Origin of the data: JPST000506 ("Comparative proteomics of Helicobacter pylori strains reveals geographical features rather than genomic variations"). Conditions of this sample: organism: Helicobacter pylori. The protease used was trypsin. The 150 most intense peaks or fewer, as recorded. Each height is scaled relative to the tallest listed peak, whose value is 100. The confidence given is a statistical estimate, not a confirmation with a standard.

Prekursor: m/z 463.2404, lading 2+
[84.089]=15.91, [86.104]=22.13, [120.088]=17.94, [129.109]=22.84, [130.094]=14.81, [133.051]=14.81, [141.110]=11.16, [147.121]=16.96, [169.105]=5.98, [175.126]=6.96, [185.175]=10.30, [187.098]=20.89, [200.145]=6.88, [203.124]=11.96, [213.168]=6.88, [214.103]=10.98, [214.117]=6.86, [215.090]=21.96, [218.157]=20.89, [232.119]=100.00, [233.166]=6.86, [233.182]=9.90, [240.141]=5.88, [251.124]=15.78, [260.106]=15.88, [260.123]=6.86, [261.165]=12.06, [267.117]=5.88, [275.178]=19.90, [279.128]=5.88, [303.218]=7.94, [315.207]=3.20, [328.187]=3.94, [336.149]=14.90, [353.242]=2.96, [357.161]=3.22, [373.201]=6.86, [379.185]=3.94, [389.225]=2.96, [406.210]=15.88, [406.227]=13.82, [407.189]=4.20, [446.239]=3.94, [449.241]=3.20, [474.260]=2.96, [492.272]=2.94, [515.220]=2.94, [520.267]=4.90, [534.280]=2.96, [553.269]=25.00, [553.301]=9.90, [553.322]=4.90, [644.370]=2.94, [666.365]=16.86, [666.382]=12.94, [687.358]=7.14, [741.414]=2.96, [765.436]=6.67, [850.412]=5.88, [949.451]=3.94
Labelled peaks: 406.210 y4, 553.269 y5, 666.365 y6, 765.436 y7, 260.106 b2, 520.267 b4
Call: C(cam)VIFMGAK (90%)
Modifications: carbamidomethylation on C1; Molecular formula: C41H68N10O10S2; Calculated mass: 924.4561 Da; Intensity explained: 13%; Cleavages seen: 4 of 7; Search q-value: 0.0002; Protein: Tryptophan synthase beta chain (trpB, A0A1A9H9F2); Residues: 128-135; Order not fixed by the main ion series: M5-K8